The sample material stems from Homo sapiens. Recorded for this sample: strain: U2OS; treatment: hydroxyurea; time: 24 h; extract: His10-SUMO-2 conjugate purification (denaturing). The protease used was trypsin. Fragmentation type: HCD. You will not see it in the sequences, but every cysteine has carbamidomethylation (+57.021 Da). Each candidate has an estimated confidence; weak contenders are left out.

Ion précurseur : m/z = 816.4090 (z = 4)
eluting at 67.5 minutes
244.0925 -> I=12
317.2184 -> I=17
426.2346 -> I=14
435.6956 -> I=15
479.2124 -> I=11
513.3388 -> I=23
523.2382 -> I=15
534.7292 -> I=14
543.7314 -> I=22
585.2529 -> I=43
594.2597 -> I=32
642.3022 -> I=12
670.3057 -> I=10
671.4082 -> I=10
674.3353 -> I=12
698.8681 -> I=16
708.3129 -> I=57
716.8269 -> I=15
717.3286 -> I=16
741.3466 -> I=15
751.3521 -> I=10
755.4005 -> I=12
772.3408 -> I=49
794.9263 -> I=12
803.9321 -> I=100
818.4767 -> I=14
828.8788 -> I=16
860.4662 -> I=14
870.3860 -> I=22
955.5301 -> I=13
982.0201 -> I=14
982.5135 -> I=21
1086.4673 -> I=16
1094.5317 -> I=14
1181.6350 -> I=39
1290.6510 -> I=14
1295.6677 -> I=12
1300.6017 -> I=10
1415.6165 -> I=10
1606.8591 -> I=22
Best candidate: [Carbamyl]-GERHFAESETLDQLPLTNPEHFGTPVIGK
Posterior probability: 99%
Not ruled out: none
Modifications: carbamylation on the N-terminus; Monoisotopic mass: 3261.6055 Da; Share of listed intensity explained: 89%; Backbone bonds with an ion: 20 of 28; From protein: AT-rich interactive domain-containing protein 4B (ARID4B, Q4LE39); Species: Homo sapiens; Precursor neutral mass: 3261.607 Da; Stretches of unproven order: G1-H4, P19-E20, G23-T24, P25-V26, I27-K29
Marked peaks: 317.2184 [y3], 513.3388 [y5], 671.4082 [y7], 818.4767 [y8], 955.5301 [y9], 1181.6350 [y11], 1295.6677 [y12], 698.8681 [y13++], 755.4005 [y14++], 1606.8591 [y15], 803.9321 [y15++], 860.4662 [y16++], 982.0201 [y18++], 523.2382 [b4], 670.3057 [b5], 741.3466 [b6], 870.3860 [b7], 435.6956 [b7++], 479.2124 [b8++], 1086.4673 [b9], 543.7314 [b9++], 594.2597 [b10++], 1300.6017 [b11], 1415.6165 [b12], 708.3129 [b12++], 772.3408 [b13++], 828.8788 [b14++], 794.9263 [y15-H2O++], 534.7292 [b9-H2O++], 585.2529 [b10-H2O++], 244.0925 [internal DQ], 426.2346 [internal PLTN], 982.5135 [y18++ M+1]